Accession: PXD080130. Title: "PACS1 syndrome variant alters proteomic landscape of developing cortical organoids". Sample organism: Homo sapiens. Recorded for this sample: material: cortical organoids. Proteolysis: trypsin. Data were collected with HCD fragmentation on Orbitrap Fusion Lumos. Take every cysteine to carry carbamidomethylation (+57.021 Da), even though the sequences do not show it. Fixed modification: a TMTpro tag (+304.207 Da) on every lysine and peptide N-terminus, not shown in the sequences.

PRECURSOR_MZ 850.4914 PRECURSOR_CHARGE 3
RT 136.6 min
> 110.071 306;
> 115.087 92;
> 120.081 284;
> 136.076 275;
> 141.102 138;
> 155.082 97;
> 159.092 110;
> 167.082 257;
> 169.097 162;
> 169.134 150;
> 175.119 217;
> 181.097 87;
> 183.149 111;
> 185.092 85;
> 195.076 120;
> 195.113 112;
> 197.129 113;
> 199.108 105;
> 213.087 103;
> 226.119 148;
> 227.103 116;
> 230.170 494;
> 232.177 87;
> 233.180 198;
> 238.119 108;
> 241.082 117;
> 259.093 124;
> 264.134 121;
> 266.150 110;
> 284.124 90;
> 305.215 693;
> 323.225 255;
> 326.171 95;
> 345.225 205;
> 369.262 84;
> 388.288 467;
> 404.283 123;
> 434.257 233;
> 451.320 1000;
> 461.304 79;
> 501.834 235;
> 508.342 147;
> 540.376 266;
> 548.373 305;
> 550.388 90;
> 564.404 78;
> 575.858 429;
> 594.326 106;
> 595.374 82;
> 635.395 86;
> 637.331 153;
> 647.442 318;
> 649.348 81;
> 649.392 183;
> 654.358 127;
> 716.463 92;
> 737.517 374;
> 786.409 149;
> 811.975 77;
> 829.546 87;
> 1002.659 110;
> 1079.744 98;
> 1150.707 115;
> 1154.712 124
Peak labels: y1 +K at 451.320, y2 +V at 550.388, y3 +P at 647.442, b1 +K at 737.517, b1++ at 369.262, b5 at 1150.707, b5++ at 575.858, b6++ +F at 649.392, b9++ +PLD at 811.975, y4-H3PO4 at 716.463, y5-H3PO4 at 829.546, y8-H3PO4 at 1154.712, int PLD at 326.171, F immonium at 120.081, intact tag at 305.215
Sequence: KLANDFPLDLS[+79.9663]PVK
Confidence: 0.99
Molecular formula: C96[13C]21H193N20[15N]6O33P | Mass error: +1.4 ppm | Backbone bonds with an ion: 7 of 13 | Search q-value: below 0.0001 | Protein match: Zinc finger protein 462 (ZNF462, Q96JM2) | Position in protein: 678-691 | Protein's organism: Homo sapiens | Observed mass: 2548.452 Da | Order taken from the database: L2-D5, P7-D9, L10-S11